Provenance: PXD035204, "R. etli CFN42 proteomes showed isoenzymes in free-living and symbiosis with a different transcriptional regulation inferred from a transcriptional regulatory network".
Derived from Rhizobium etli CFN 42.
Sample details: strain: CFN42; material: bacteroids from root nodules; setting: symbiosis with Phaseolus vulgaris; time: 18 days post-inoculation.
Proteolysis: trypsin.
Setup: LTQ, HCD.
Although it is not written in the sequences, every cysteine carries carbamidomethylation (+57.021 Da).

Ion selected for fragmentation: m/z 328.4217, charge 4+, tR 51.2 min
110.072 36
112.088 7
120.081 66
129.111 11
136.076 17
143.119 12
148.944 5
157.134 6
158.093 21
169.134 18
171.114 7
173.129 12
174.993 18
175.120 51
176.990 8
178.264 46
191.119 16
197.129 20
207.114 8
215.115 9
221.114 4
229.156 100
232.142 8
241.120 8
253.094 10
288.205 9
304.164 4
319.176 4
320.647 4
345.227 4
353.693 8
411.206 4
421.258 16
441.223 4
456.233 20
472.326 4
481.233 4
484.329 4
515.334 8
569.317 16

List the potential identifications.
AFASIDHLSHGR
Est. probability: 0.99

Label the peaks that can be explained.
110.072 immonium H | 112.088 immonium R-NH3 | 120.081 immonium F | 158.093 y1-NH3 | 175.120 y1 | 191.119 a2 | 215.115 y2-NH3 | 232.142 y2 | 353.693 y6++ | 411.206 y7++ | 456.233 y4 | 569.317 y5

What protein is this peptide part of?
Monooxygenase protein (RHE_CH01460, Q2KA73), residues 108 to 119.

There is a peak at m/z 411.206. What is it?
The peak at m/z 411.206 is y7++: the last 7 residues (DHLSHGR), charge 2+.

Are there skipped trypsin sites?
The peptide contains none.

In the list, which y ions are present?
y1, y2, y4, y5, y6 and y7.